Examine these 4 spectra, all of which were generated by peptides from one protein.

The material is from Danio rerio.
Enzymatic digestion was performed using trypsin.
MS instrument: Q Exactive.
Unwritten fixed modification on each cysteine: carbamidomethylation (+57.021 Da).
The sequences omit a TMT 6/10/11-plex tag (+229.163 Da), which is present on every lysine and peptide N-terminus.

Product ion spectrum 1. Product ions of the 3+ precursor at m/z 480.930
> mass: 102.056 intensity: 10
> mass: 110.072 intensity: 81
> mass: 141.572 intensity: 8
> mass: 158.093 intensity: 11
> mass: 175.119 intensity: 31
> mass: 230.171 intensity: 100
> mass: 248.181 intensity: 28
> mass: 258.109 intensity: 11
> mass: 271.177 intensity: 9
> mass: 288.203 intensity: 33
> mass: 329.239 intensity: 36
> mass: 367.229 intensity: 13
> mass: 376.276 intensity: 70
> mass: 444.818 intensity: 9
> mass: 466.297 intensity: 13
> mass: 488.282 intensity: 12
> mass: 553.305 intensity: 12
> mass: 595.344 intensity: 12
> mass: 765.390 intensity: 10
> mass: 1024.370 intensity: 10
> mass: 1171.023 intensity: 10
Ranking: {"VHEQVMAEIR": "firm"}
Assigned peaks: 175.119 (y_1), 288.203 (y_2), 488.282 (y_4), 329.239 (b_1), 466.297 (b_2), 595.344 (b_3), 158.093 (y_1-NH3), 271.177 (y_2-NH3), 258.109 (internal EQ), 102.056 (immonium E), 110.072 (immonium H), 230.171 (tag ion)

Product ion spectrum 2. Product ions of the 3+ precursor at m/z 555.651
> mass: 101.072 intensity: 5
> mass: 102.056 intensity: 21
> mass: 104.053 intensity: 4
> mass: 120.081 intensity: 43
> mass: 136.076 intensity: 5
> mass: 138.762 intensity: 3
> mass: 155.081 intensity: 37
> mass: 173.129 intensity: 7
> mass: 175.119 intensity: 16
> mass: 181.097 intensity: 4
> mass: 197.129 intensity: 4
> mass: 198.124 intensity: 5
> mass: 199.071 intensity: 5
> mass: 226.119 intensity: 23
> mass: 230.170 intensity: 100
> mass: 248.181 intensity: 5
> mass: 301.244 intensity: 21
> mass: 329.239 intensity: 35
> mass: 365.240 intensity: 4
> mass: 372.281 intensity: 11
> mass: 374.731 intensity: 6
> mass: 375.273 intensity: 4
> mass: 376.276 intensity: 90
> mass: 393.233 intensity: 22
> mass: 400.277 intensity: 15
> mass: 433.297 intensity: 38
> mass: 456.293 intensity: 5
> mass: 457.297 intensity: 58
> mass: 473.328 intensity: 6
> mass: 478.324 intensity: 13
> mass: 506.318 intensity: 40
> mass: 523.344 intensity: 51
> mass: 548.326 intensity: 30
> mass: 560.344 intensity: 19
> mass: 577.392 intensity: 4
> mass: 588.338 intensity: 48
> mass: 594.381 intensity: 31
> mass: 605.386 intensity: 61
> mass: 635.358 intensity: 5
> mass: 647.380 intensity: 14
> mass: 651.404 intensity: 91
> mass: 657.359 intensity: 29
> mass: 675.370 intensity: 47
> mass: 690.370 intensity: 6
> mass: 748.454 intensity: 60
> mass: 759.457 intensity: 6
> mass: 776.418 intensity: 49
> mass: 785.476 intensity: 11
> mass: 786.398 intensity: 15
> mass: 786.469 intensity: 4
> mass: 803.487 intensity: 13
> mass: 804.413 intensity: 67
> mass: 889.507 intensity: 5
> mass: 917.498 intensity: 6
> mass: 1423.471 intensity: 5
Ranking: {"VAGMSELPGAFK": "firm"}
Assigned peaks: 376.276 (y_1), 523.344 (y_2), 594.381 (y_3), 651.404 (y_4), 748.454 (y_5), 374.731 (y_5^2), 329.239 (b_1), 400.277 (b_2), 457.297 (b_3), 588.338 (b_4), 675.370 (b_5), 804.413 (b_6), 917.498 (b_7), 506.318 (y_2-NH3), 657.359 (b_5-H2O), 786.398 (b_6-H2O), 301.244 (a_1), 372.281 (a_2), 560.344 (a_4), 647.380 (a_5), 776.418 (a_6), 889.507 (a_7), 155.081 (internal PG), 226.119 (internal PGA), 102.056 (immonium E), 104.053 (immonium M), 120.081 (immonium F), 230.170 (tag ion)

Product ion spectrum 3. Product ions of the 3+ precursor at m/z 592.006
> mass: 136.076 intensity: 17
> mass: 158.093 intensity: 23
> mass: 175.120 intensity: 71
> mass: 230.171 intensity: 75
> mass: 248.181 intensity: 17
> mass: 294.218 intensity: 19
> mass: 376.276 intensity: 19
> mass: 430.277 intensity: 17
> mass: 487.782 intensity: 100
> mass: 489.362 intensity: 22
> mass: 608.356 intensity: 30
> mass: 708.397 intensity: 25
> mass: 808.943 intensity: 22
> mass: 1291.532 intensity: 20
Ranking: {"KEEELQEALAR": "firm"}
Assigned peaks: 175.120 (y_1), 430.277 (y_4), 294.218 (b_1^2), 487.782 (b_4^2), 608.356 (b_6^2), 708.397 (b_8^2), 158.093 (y_1-NH3), 230.171 (tag ion)

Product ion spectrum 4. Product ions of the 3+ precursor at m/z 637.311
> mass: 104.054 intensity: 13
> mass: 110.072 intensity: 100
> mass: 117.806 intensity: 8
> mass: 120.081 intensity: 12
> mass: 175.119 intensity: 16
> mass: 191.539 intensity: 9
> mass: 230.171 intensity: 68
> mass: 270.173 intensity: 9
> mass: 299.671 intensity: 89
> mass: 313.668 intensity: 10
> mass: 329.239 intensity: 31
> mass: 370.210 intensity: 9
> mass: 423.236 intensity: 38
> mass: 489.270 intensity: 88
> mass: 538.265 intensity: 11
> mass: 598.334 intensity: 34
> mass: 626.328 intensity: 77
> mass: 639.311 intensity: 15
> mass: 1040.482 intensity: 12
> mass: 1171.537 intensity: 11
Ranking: {"VCHLMGMNVTDFTR": "firm"}
Assigned peaks: 175.119 (y_1), 423.236 (y_3), 538.265 (y_4), 639.311 (y_5), 1040.482 (y_9), 1171.537 (y_10), 329.239 (b_1), 489.270 (b_2), 626.328 (b_3), 313.668 (b_3^2), 370.210 (b_4^2), 598.334 (a_3), 104.054 (immonium M), 110.072 (immonium H), 120.081 (immonium F), 230.171 (tag ion)

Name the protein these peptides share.
Myosin-9 isoform X1 (myh9b, A0AC58J082).